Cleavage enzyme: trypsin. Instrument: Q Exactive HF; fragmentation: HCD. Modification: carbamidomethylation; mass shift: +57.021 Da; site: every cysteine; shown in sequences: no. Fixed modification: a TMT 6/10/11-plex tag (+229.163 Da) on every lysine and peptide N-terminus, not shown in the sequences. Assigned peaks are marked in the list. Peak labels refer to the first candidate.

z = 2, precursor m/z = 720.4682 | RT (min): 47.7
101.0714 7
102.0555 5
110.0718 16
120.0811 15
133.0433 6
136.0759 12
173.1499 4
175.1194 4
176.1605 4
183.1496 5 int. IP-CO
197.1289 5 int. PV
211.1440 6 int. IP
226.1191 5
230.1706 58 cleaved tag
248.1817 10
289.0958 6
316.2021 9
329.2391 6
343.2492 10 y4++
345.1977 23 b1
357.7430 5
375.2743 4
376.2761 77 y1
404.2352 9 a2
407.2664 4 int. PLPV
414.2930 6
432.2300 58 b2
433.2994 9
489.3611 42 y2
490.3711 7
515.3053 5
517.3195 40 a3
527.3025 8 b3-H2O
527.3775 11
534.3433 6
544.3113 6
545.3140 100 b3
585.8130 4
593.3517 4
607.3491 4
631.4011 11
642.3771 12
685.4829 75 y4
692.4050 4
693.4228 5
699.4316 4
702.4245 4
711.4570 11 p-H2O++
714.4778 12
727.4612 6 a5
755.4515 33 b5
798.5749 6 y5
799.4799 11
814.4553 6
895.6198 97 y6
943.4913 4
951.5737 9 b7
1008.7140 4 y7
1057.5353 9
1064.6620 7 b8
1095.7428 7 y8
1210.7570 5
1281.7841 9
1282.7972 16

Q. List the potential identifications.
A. DSIPLPVIK (confident)

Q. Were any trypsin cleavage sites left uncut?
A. Missed sites: 0.

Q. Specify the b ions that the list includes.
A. b1, b2, b3, b5, b7 and b8.